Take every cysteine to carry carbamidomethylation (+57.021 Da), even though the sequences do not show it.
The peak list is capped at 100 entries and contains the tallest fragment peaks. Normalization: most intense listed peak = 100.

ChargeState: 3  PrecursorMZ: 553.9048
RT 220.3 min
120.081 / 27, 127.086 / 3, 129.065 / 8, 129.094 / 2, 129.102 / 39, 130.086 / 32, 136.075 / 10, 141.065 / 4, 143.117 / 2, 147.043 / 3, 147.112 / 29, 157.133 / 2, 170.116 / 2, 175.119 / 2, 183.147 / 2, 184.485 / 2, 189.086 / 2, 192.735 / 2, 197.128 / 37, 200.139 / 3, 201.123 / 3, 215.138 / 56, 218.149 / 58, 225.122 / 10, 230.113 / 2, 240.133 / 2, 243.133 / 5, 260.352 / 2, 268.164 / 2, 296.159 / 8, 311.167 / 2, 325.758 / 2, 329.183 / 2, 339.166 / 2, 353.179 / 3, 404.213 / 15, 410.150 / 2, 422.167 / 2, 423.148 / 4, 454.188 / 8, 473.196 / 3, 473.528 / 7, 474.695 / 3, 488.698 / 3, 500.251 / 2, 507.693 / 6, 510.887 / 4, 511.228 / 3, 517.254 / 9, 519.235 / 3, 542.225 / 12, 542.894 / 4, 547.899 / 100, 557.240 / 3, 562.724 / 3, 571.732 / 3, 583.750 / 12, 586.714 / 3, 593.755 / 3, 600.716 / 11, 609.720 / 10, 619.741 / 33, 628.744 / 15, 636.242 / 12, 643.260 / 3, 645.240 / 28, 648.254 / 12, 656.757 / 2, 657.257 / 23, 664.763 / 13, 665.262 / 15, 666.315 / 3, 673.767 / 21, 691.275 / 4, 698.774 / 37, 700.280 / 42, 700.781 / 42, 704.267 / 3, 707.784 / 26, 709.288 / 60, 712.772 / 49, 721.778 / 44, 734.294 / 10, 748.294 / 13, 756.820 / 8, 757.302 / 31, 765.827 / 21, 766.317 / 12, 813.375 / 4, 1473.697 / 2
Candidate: not identified
Measured neutral mass: 1658.693 Da

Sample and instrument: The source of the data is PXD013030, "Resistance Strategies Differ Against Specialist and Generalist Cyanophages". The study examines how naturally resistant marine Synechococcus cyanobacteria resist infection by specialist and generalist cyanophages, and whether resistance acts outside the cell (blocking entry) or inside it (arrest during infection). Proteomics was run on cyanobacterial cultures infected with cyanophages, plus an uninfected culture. Recorded for this sample: organism: Synechococcus; treatment: cyanophage infection. The peptides come from proteins digested with trypsin. Note that the data were acquired on Q Exactive with HCD fragmentation.